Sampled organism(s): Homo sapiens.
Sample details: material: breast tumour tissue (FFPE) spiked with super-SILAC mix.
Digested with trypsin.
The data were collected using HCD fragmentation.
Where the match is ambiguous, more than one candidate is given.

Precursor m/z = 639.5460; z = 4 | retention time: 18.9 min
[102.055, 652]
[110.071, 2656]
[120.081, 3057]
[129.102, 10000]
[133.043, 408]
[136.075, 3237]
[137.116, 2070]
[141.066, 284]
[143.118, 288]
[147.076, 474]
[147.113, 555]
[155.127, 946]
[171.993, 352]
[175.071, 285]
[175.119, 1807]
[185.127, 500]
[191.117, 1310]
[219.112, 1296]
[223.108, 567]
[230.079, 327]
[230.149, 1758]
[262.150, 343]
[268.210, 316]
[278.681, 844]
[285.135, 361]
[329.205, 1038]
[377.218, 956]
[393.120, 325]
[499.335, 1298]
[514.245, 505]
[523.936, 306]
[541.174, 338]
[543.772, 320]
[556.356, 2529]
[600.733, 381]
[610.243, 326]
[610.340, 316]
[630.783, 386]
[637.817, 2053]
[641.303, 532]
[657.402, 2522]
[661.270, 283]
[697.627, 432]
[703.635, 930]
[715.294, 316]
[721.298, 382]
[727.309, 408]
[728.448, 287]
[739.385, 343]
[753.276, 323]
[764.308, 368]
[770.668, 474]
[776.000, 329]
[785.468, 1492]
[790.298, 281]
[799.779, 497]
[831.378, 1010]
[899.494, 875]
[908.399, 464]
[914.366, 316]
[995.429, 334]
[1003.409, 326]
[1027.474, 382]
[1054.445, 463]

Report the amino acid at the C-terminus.
Arginine (R).

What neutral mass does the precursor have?
In daltons, 2554.155, from (m/z − 1.00728) × 4.

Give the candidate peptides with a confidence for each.
TKFASDDEHDEHDENGATGPVKR (prob. 99%)

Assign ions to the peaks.
102.055 -> immonium E, 110.071 -> immonium H, 120.081 -> immonium F, 175.119 -> y1, 230.149 -> b2, 278.681 -> y5++, 329.205 -> y6++, 377.218 -> b3, 499.335 -> y4, 556.356 -> y5, 657.402 -> y6, 728.448 -> y7, 764.308 -> b13++, 776.000 -> y21+++, 785.468 -> y8, 831.378 -> y15++, 899.494 -> y9, 914.366 -> b16++, 1054.445 -> y19++

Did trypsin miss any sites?
The number of missed sites is 2: after K2 and K22.

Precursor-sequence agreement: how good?
Expected m/z 639.5403; deviation +8.9 ppm.

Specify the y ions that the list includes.
y1, y4, y5, y6, y7, y8, y9, y15, y19 and y21.